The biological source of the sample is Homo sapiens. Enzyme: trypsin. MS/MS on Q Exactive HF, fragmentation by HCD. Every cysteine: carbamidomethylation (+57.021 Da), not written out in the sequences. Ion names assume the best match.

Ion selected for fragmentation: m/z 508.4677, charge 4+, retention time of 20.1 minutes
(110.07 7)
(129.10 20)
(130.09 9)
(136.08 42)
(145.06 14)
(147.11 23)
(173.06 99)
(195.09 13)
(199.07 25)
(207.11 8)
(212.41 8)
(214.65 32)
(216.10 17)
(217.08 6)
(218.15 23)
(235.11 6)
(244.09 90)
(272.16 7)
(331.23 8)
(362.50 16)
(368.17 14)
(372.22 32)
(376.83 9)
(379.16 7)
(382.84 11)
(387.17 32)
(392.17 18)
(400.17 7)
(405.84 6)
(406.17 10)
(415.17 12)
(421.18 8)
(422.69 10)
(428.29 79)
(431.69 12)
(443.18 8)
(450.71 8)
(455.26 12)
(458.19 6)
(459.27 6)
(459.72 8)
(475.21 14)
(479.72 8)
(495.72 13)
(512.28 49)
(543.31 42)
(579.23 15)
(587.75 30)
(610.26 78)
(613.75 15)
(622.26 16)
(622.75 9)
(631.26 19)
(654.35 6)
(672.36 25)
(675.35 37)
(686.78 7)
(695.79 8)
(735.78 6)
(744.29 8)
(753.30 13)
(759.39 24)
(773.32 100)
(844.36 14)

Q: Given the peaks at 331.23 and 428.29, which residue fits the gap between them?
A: Delta = 97.06; match: proline (P) (residue mass 97.05).

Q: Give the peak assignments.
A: 428.29 is y4, 543.31 is y5, 214.65 is y4(2+), 587.75 is b11-H3PO4(2+), 672.36 is y6, 759.39 is y7, 218.15 is y2, 147.11 is y1, 129.10 is y1-H2O, 631.26 is b12-H3PO4(2+), 844.36 is b8-H2O, 753.30 is b14-H3PO4(2+), 195.09 is b2, 495.72 is b9(2+), 431.69 is b8(2+), 422.69 is b8-H2O(2+), 130.09 is y1-NH3, 331.23 is y3, 695.79 is b13-H3PO4(2+), 110.07 is imm(H), 272.16 is y5(2+), 654.35 is y6-H2O

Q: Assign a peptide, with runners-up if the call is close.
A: GHKHEDGTQS[+79.9663]DSEDPLAK
Chance of being right: 95%

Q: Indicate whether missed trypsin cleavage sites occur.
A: 1 missed: after K3.

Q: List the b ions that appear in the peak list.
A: b2, b8 and b9.

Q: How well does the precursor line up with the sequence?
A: The computed m/z is 508.4667; the error is therefore +1.9 ppm.